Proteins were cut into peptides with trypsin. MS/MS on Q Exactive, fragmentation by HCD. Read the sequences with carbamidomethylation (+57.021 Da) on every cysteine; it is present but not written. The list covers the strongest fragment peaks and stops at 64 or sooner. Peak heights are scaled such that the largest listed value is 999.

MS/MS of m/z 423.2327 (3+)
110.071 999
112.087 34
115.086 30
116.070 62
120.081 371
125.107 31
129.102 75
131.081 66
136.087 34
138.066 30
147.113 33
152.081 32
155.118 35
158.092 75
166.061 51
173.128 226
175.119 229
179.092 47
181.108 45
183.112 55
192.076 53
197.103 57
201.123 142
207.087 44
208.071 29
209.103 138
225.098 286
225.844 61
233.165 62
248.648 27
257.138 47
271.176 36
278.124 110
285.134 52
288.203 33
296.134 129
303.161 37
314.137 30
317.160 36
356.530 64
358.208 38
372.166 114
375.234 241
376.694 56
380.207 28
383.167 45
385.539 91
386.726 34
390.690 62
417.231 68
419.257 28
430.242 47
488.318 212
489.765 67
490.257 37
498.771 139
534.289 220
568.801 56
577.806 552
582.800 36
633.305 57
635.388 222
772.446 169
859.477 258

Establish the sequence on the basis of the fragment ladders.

Precursor: m/z 423.2327; charge: 3+; neutral mass: 1266.676 Da.

y series, C-terminal residue first, counted from water plus a proton (19.018):
y1 175.119: +156.101 = R
y2 288.203: +113.084 = L/I
y3 375.234: +87.031 = S
y4 488.318: +113.084 = L/I
y5 635.388: +147.070 = F
y6 772.446: +137.058 = H
y7 859.477: +87.031 = S
Gap from the last y ion to MH+: 408.21 = a gap of unknown composition

b series read N-terminus first; origin at a proton (1.007):
b2 201.123: +200.116 = possibly L/I + S, or T + V
b(n) 633.305: +432.182 = a gap of unknown composition

Across the two ladders, b 201.123 to the complement of y 859.477: 208.09 = possibly A + H

Reading, N- to C-terminus: (200.116 Da)(208.09 Da)SHFLSLR (unresolved stretches are given as masses). Mass does not tell L from I, so L stands for either.

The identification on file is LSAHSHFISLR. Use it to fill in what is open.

Gap 200.116 -> LS (200.116)
Gap 208.09 -> AH (208.096)
Calculated mass 1266.683 Da; observed 1266.676 Da.

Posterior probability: 99%
Marked peaks:
* 175.119 = y1
* 288.203 = y2
* 375.234 = y3
* 488.318 = y4
* 635.388 = y5
* 772.446 = y6
* 386.726 = y6++
* 859.477 = y7
* 430.242 = y7++
* 498.771 = y8++
* 534.289 = y9++
* 356.530 = y9+++
* 577.806 = y10++
* 385.539 = y10+++
* 201.123 = b2
* 633.305 = b6
* 317.160 = b6++
* 390.690 = b7++
* 158.092 = y1-NH3
* 271.176 = y2-NH3
* 358.208 = y3-NH3
* 489.765 = y8-H2O++
* 490.257 = y8-NH3++
* 568.801 = y10-H2O++
* 183.112 = b2-H2O
* 173.128 = a2
* 417.231 = precursor-H2O+++
* 181.108 = int. AH-CO
* 197.103 = int. HS-CO
* 207.087 = int. HS-H2O
* 209.103 = int. AH
* 225.098 = int. HS
* 257.138 = int. HF-CO
* 278.124 = int. SAH-H2O
* 285.134 = int. HF
* 296.134 = int. SAH
* 372.166 = int. SHF
* 383.167 = int. SAHS
* 110.071 = imm. H
* 112.087 = imm. R-NH3
* 120.081 = imm. F